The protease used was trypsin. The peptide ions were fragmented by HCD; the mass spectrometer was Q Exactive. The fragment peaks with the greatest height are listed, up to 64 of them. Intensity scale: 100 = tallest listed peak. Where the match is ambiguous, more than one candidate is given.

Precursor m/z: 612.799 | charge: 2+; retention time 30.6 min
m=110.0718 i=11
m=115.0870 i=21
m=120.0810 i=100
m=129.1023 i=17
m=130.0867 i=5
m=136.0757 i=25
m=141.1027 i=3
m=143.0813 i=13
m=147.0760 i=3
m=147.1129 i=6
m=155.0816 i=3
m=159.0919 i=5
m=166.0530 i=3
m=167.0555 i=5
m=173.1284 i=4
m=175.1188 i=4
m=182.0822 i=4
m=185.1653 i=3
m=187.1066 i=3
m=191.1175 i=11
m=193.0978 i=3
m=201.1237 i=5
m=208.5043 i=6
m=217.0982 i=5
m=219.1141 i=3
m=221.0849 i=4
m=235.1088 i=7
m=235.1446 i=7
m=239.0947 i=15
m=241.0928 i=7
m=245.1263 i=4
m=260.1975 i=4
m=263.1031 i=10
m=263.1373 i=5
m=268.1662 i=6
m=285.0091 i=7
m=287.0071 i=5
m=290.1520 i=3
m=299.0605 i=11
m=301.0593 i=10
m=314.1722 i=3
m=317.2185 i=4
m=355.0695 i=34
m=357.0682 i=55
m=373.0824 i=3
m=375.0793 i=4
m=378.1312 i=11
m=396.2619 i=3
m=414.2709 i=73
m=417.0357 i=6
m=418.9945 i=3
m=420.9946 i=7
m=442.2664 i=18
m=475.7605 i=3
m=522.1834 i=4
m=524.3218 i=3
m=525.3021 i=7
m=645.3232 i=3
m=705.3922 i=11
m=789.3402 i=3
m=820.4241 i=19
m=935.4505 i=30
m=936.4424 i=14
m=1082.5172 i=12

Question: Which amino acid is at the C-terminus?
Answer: It is lysine (K).

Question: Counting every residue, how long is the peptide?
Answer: A total of 11 residues.

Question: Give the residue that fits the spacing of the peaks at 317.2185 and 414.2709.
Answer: Gap of 97.0524 observed, consistent with residue mass 97.0528 for proline (P).

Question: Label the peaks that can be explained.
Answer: 147.1129 (y1) | 260.1975 (y2) | 317.2185 (y3) | 414.2709 (y4) | 705.3922 (y6) | 820.4241 (y7) | 935.4505 (y8) | 1082.5172 (y9) | 143.0813 (b2) | 290.1520 (b3) | 129.1023 (y1-18) | 130.0867 (y1-17) | 396.2619 (y4-18) | 525.3021 (y5-17) | 115.0870 (a2) | 155.0816 (int(PG)) | 191.1175 (int(AF-28)) | 219.1141 (int(AF)) | 235.1088 (int(FD-28)) | 263.1031 (int(FD)) | 268.1662 (int(PGL)) | 378.1312 (int(FDD)) | 522.1834 (int(DDYQ)) | 120.0810 (imm(F)) | 136.0757 (imm(Y))

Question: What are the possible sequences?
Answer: AAFDDYQPGLK (99%)

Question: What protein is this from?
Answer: tRNA ligase (BJF96_g5148, A0AA45ALB4), residues 599 to 609; it is shared, with other genes numbering 1.

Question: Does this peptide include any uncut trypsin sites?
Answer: No site was missed.

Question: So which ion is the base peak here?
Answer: Peak at m/z 120.0810, assigned imm(F): the immonium ion of phenylalanine.

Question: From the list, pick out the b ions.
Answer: b2 and b3.